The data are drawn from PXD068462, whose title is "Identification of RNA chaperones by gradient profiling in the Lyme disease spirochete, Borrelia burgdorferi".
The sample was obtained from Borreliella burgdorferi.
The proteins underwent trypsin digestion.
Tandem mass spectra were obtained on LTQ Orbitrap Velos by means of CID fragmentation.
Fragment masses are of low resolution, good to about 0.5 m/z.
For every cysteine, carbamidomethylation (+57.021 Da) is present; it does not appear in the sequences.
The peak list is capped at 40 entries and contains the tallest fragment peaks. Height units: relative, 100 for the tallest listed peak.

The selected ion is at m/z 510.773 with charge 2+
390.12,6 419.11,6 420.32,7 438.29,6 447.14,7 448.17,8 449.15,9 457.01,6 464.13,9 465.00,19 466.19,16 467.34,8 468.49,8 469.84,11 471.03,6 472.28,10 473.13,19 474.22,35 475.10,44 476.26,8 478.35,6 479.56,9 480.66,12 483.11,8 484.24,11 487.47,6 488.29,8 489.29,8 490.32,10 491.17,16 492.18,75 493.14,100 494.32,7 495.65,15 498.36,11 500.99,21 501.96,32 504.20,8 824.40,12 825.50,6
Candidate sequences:
#1 PVVAYSGEAK: 40%
Peak annotations: 491.17 (y5); 824.40 (y8 +VAY); 501.96 (precursor-H2O 2+); 825.50 (y8 13C)